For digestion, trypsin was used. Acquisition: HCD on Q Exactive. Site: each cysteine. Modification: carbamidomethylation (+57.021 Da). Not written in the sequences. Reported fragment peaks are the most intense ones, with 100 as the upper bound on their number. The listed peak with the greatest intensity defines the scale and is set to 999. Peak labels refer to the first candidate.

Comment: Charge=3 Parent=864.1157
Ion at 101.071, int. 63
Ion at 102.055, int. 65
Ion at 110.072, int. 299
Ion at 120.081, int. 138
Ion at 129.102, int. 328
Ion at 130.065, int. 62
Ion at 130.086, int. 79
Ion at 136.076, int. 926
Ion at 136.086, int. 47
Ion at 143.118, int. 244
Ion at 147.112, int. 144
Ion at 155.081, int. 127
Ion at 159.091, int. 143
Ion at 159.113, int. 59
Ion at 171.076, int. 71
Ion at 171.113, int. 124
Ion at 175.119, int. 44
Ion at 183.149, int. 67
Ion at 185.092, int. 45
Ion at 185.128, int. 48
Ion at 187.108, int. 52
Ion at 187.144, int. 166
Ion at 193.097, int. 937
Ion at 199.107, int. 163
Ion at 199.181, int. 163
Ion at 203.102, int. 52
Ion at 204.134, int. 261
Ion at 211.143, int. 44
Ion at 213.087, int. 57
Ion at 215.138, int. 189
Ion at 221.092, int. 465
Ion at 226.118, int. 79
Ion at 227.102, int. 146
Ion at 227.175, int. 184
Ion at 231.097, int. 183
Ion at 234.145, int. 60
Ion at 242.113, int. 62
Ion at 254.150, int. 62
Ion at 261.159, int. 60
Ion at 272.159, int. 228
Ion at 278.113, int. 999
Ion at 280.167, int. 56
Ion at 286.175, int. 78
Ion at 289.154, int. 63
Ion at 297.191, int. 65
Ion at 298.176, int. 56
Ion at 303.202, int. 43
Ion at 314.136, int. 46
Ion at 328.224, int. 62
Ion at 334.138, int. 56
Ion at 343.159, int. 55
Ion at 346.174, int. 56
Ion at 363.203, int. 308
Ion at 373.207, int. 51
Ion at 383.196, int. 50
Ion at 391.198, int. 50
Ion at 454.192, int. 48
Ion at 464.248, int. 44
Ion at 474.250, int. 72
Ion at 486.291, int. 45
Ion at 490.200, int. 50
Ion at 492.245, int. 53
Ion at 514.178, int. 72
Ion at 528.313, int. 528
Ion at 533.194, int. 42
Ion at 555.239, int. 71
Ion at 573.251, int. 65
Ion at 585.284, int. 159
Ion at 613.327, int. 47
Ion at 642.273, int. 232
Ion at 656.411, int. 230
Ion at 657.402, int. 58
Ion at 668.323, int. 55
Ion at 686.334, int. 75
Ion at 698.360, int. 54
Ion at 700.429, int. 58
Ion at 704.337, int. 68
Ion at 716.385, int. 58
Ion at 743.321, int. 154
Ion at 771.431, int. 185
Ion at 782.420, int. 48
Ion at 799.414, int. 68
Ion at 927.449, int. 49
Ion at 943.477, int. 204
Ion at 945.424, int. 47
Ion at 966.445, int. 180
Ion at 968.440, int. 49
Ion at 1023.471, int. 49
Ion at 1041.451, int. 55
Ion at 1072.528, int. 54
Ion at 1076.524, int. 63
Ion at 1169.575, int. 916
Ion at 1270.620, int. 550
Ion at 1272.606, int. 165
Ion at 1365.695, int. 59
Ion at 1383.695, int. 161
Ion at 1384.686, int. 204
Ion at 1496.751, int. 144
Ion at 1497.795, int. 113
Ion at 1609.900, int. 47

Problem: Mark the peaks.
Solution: y1+ (147.112); y2+ (204.134); y3+ (303.202); y6+ (528.313); y7+ (656.411); y8+ (771.431); y10+ (943.477); y11+ (1072.528); y12+ (1169.575); y12++ (585.284); y13+ (1270.620); y14+ (1383.695); y16+ (1609.900); b2+ (221.092); b3+ (278.113); b4+ (391.198); b5+ (492.245); y1-H2O+ (129.102); y1-NH3+ (130.086); y2-NH3+ (187.108); y3-NH3+ (286.175); y14-H2O+ (1365.695); b7-H2O+ (704.337); b11-H2O+ (1076.524); a2+ (193.097); a4+ (363.203); a5+ (464.248); internal GL-CO (143.118); internal PG (155.081); internal GL (171.113); internal TT-H2O (185.092); internal AI (185.128); internal LT-CO (187.144); internal TP (199.107); internal IL-CO (199.181); internal TT (203.102); internal TE-H2O (213.087); internal LT (215.138); internal PGA (226.118); internal PE (227.102); internal IL (227.175); internal TE (231.097); internal GLT-H2O (254.150); internal GLT (272.159); internal LIT (328.224); internal TSAI (373.207); internal PEGDD (514.178); internal PEGDDK (642.273); Imm-E (102.055); Imm-Y (136.076); y14+ isotope (1384.686)

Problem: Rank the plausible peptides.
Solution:
  GYGLTETTSAILITPEGDDKPGAVGK 99%